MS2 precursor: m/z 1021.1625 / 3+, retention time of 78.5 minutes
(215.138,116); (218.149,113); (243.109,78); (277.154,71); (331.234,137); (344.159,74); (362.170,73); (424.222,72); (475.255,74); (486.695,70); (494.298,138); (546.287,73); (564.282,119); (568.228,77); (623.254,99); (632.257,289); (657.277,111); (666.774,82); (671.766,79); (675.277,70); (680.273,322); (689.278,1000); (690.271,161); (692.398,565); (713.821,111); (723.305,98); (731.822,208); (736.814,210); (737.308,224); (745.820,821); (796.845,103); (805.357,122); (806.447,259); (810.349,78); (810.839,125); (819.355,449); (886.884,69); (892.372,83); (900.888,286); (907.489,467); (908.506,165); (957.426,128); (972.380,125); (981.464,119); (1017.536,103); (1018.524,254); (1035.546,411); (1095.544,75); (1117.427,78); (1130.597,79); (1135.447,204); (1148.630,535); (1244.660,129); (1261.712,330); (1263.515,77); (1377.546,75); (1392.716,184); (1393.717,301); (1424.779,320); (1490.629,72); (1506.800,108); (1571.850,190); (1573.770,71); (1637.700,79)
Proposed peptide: ESHDRM[Oxidation]EAYQNLFYLLQTNPTYLAK, very strong
Modifications: oxidation on M6
Chemical formula: C137H205N35O43S
Theoretical neutral mass: 3060.4651 Da
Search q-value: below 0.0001
Protein match: Ras GTPase-activating-like protein IQGAP1 (DPMN_106592, A0A9D4K591)
Measured neutral mass: 3060.466 Da
Residues the ladder does not order: E1-A8, P20-T21, A24-K25
Assigned peaks:
ion	m/z
y2	218.149
internal QN	243.109
internal YL	277.154
y3	331.234
internal QTN	344.159
internal PTY	362.170
internal LFY	424.222
internal PTYL	475.255
b8^2	486.695
y4	494.298
b9^2	568.228
b10-18^2	623.254
b10^2	632.257
b11-18^2	680.273
b11^2	689.278
y6	692.398
b12-18^2	736.814
b12-17^2	737.308
b12^2	745.820
y7	806.447
b13-18^2	810.349
b13-17^2	810.839
b13^2	819.355
b14-17^2	892.372
b14^2	900.888
y8	907.489
b15^2	957.426
b8	972.380
y9-18	1017.536
y9-17	1018.524
y9	1035.546
b9-18	1117.427
b9	1135.447
y10	1148.630
y11	1261.712
b10	1263.515
b11	1377.546
y12	1424.779
b12	1490.629
y13	1571.850
b13	1637.700

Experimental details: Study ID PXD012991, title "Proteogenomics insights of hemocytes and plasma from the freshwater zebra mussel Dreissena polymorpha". Source organism: Dreissena polymorpha. Proteolytic enzyme: trypsin. MS used: Q Exactive.